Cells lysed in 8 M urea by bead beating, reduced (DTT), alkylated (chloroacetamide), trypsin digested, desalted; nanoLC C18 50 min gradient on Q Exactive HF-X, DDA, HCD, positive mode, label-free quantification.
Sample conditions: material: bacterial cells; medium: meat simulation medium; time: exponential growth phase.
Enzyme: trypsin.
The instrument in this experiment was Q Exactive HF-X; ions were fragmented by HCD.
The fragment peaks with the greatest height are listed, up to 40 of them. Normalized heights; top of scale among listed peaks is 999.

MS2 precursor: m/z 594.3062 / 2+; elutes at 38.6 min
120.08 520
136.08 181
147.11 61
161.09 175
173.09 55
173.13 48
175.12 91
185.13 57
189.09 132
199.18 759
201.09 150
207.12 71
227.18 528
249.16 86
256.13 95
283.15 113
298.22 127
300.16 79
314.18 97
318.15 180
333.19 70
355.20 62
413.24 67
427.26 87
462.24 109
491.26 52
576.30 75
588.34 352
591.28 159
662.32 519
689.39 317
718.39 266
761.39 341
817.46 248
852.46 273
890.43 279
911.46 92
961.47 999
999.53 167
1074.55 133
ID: TSFYTPTSGVK [99%]
Molecular formula: C54H82N12O18; Theoretical neutral mass: 1186.5870 Da; Error: +9.1 ppm; Matched intensity: 30%; Bond coverage: 5 of 10; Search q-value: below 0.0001; Residues whose order the peaks leave open: T1-S2, P6-V10
Peak identities:
mz,ion
120.08,imm. F
136.08,imm. Y
147.11,y1+
161.09,a2+
189.09,b2+
300.16,internal TPT
318.15,b3-H2O+
491.26,y9-H2O++
588.34,y6+
689.39,y7+
852.46,y8+
999.53,y9+